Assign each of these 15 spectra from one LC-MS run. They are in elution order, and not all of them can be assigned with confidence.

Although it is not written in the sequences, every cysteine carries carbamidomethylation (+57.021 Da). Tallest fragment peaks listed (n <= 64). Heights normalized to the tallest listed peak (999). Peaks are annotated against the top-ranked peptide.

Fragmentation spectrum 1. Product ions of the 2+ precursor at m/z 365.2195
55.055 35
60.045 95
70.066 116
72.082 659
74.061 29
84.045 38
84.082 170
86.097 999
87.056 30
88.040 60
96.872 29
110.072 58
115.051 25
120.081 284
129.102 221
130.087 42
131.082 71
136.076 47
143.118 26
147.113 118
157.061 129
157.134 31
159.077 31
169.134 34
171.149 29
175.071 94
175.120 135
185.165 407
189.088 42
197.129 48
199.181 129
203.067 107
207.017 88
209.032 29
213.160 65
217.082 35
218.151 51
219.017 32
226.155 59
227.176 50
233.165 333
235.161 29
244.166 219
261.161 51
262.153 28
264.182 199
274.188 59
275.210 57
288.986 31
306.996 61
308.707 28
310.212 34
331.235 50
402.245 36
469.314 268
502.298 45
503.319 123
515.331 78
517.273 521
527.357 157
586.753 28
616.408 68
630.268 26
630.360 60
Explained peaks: none
Proposed sequence: unassigned
Neutral mass: 728.424 Da

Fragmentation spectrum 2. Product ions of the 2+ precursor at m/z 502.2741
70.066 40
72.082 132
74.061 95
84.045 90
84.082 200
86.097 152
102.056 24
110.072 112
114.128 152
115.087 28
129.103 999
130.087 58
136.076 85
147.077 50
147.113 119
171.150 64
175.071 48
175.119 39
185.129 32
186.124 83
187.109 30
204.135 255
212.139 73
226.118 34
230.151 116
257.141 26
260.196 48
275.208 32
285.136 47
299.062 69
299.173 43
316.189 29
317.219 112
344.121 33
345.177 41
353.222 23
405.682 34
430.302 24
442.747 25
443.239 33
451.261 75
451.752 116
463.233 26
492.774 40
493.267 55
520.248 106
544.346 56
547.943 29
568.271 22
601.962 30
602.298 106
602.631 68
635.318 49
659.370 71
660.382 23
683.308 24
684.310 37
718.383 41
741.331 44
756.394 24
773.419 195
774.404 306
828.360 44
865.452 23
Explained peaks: none
Proposed sequence: unassigned
Neutral mass: 1002.534 Da
Some peaks fit a peptide that may have been co-isolated: TKDNNLLGK/2 at m/z 501.78, with y1 147.113, y2 204.135, b2 230.151, y3 317.219, b3 345.177, y4 430.302, y5 544.346, y7 773.419

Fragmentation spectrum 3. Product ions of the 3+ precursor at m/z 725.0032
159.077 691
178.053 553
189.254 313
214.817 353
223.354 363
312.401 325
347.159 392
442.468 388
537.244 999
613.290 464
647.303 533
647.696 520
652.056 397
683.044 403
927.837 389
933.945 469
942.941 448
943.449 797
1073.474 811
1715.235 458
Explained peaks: none
Proposed sequence: no peptide assigned
Neutral mass: 2171.988 Da

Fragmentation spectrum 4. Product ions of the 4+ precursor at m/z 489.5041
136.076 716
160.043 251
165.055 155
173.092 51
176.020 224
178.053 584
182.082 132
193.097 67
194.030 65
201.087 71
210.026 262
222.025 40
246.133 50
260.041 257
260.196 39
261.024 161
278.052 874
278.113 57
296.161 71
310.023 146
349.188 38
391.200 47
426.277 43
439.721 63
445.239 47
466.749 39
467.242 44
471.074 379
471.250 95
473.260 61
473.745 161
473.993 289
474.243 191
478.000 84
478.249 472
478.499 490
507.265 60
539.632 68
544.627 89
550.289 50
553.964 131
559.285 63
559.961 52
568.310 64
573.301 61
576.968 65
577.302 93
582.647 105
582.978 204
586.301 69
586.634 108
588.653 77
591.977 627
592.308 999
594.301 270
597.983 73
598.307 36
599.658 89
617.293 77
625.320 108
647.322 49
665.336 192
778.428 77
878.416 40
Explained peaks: none
Proposed sequence: no reliable match
Neutral mass: 1953.987 Da

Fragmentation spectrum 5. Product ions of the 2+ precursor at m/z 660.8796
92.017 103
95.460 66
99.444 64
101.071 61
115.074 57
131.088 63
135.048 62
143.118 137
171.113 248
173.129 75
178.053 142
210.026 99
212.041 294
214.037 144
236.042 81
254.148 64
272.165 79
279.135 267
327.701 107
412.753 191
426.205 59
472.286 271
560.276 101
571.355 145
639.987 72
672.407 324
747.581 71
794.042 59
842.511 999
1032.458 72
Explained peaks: none
Proposed sequence: no peptide assigned
Neutral mass: 1319.745 Da

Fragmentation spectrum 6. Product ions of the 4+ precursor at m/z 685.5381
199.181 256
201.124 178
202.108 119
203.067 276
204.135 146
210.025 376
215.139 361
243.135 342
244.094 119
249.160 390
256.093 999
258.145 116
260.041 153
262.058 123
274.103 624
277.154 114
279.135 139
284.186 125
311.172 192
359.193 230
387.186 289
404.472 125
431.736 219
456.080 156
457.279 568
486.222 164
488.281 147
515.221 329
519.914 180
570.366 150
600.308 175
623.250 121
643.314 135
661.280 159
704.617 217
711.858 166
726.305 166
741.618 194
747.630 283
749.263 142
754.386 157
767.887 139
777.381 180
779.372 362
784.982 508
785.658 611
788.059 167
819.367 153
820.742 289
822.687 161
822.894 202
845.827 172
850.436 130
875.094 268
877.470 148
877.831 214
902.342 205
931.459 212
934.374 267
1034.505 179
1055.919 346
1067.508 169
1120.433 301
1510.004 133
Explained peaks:
204.135 → y2
279.135 → y5++
902.342 → y8
749.263 → y13++
877.831 → y15++
934.374 → y16++
623.250 → y16+++
1055.919 → y18++
1120.433 → y19++
784.982 → y20+++
822.687 → y21+++
203.067 → b2
274.103 → b3
387.186 → b4
845.827 → y15-CH4SO++
256.093 → b3-H2O
359.193 → a4
486.222 → internal-LENE
Proposed sequence: DSAILENELEKGM[+15.9949]DEM[+15.9949]DDDSHEGK
Conf.: very likely, 90%
Theoretical neutral mass: 2738.1171 Da
Protein: RNA polymerase II-associated protein 1 (PAF1, P38351)
Neutral mass: 2738.123 Da

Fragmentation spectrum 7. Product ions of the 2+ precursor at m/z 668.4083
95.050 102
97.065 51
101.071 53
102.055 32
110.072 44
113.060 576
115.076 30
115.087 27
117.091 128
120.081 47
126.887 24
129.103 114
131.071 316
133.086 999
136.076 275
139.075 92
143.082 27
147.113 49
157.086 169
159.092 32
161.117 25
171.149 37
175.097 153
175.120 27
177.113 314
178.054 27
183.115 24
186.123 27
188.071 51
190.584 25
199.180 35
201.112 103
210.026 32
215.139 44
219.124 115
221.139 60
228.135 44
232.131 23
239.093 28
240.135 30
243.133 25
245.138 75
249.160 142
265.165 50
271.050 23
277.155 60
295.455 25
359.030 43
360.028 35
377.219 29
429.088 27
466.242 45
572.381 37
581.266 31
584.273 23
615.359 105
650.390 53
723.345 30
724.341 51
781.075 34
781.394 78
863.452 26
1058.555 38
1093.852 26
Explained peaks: none
Proposed sequence: none found
Neutral mass: 1334.802 Da

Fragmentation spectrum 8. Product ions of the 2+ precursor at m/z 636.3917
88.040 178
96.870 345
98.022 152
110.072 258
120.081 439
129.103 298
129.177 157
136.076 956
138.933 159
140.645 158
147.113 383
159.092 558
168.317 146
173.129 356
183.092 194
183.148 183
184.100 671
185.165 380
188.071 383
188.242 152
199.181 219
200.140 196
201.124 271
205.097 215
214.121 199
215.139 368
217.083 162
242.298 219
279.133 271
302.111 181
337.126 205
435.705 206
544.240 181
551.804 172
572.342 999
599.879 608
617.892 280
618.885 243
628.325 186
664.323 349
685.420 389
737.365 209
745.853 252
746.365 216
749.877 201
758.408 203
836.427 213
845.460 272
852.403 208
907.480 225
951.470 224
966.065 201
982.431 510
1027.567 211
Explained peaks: none
Proposed sequence: unassigned
Neutral mass: 1270.769 Da

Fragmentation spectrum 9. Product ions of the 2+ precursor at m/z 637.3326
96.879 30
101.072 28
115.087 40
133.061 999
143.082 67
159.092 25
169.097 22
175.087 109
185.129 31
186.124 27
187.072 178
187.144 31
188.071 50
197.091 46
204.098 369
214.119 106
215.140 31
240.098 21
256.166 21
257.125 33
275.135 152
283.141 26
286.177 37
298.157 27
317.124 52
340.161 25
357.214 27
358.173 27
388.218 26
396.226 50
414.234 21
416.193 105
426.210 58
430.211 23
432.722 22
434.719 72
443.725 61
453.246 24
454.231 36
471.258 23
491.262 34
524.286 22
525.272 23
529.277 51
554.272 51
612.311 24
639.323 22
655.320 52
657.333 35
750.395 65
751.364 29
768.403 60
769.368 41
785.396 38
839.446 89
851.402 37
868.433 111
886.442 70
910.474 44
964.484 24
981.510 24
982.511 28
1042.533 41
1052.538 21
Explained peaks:
416.193 → b3
529.277 → b4
657.333 → b5
785.396 → b6
358.173 → y3-H2O
471.258 → y4-H2O
639.323 → b5-H2O
101.072 → imm. Q
Proposed sequence: [+42.0106]-MNKIQQINDK
Conf.: very likely, 90%
Theoretical neutral mass: 1272.6496 Da
Protein: U2 snRNP component IST3 (IST3, P40565)
Neutral mass: 1272.651 Da

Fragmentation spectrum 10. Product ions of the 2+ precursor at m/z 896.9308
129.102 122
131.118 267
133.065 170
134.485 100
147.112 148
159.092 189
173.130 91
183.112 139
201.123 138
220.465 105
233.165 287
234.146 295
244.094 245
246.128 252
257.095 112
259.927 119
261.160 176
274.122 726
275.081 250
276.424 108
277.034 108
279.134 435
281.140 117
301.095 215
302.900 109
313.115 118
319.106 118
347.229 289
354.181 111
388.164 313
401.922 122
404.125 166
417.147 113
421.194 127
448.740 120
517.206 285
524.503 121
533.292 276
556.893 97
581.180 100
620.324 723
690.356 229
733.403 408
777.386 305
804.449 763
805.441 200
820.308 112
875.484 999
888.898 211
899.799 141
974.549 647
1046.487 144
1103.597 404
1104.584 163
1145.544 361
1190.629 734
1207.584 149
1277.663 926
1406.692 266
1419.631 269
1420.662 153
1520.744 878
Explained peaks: none
Proposed sequence: no peptide assigned
Neutral mass: 1791.847 Da

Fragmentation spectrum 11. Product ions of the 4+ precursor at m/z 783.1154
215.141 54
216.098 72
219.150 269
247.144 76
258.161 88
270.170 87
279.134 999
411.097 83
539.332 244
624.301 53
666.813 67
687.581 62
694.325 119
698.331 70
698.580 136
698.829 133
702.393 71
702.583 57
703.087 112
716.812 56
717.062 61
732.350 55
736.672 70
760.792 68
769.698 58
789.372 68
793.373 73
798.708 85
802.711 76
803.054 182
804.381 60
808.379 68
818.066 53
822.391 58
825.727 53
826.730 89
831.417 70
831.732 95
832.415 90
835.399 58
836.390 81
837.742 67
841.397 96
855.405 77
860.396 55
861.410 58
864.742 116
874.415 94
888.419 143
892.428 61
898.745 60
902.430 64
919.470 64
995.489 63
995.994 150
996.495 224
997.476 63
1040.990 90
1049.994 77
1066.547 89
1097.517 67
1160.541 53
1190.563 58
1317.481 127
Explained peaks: none
Proposed sequence: none found
Neutral mass: 3128.432 Da

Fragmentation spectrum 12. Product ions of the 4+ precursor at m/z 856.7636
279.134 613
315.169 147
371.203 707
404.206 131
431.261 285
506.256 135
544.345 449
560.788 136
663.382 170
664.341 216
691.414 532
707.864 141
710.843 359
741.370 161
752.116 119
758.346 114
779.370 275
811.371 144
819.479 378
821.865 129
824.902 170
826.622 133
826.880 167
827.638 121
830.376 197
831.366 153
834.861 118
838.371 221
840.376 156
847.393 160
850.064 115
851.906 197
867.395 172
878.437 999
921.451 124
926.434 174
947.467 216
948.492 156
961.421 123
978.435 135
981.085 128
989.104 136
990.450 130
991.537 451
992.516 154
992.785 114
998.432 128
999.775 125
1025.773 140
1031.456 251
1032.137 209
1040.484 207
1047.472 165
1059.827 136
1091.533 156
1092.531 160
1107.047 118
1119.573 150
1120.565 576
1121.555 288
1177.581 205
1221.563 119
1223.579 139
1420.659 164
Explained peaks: none
Proposed sequence: no reliable match
Neutral mass: 3423.025 Da

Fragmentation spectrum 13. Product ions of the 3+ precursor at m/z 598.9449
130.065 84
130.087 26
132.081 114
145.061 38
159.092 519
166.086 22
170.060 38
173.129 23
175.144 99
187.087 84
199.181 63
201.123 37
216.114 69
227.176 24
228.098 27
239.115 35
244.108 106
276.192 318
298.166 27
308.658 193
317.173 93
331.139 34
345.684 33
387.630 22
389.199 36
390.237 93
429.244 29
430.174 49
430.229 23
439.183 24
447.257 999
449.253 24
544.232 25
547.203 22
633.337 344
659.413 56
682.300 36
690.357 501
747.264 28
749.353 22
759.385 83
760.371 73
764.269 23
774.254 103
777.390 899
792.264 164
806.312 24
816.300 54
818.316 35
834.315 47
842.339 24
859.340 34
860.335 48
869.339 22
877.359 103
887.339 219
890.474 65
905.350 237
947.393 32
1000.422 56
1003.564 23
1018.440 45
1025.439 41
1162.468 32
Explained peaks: none
Proposed sequence: no peptide assigned
Neutral mass: 1793.813 Da

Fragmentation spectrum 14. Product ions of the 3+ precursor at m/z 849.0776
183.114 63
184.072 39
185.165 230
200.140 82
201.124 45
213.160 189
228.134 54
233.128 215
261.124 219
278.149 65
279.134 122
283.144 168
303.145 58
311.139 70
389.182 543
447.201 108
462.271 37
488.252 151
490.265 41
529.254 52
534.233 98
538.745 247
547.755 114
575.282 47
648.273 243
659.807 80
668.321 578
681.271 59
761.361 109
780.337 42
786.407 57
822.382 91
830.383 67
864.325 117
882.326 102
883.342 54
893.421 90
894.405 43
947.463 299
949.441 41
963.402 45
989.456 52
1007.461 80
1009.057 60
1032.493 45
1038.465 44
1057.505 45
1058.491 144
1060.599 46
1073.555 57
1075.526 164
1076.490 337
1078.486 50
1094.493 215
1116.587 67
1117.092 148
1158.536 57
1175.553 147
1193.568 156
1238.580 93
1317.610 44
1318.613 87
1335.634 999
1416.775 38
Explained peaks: none
Proposed sequence: no confident match
Neutral mass: 2544.211 Da

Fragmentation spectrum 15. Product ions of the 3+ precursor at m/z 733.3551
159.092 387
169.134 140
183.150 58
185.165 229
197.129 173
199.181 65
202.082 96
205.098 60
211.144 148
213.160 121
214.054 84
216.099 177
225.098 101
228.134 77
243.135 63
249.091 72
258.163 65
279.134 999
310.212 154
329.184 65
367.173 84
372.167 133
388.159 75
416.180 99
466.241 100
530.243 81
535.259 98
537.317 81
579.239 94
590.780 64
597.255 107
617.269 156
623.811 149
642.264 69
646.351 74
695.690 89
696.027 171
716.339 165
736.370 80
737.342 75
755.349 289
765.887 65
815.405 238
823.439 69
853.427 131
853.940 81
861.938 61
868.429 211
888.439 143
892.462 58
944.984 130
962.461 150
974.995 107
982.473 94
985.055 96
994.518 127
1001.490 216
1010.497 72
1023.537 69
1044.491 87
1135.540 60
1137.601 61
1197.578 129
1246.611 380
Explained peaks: none
Proposed sequence: unidentified
Neutral mass: 2197.043 Da

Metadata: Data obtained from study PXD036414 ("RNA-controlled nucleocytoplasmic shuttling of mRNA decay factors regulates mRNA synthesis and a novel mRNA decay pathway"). The sample was sourced from Saccharomyces cerevisiae. Conditions of this sample: treatment: anti-FLAG pull-down (bait Xrn1-FLAG); extract: SDS-PAGE in-gel tryptic digest. For digestion, trypsin was used. Acquisition details: instrument Q Exactive, fragmentation HCD.